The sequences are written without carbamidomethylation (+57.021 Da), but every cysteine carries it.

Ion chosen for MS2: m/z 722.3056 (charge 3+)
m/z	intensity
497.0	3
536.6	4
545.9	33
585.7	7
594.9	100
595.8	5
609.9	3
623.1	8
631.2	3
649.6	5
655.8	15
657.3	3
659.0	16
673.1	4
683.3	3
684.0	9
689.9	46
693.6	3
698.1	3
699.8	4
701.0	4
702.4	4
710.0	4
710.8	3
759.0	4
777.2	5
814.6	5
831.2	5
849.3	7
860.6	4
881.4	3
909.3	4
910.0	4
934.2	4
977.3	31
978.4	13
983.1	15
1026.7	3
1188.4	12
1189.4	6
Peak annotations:
y10+: 1188.4
y10++: 594.9
y11++ +K: 659.0
y13++ +SL: 759.0
y16++ +GDE: 909.3
y17++ +F: 983.1
y17+++: 655.8
y18++ +S: 1026.7
b8+: 849.3
y11-H3PO4++: 609.9
y16-H3PO4++: 860.6
y17-H3PO4+++: 623.1
b6-H2O+: 631.2
y9++ or y10-H3PO4++: 545.9
b9+ or y18-H3PO4++: 977.3
precursor-H3PO4+++: 689.9
y10+ iso1: 1189.4
Top hit: LSFGDESLKPPPS[+79.9663]PGSM[+15.9949]S[+79.9663]R [tentative] / LSFGDESLKPPPS[+79.9663]PGS[+79.9663]M[+15.9949]SR [speculative] / LSFGDESLKPPPSPGS[+79.9663]M[+15.9949]S[+79.9663]R [speculative]
The fragments leave the site open.
Neutral mass: 2163.895 Da

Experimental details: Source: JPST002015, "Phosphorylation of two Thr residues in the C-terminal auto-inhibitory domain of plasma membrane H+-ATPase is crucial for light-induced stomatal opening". Sample from Arabidopsis thaliana. Proteins were subjected to digestion with trypsin. Mass spectrometer used: LTQ Orbitrap. The fragment scans are low resolution (about ±0.5 m/z).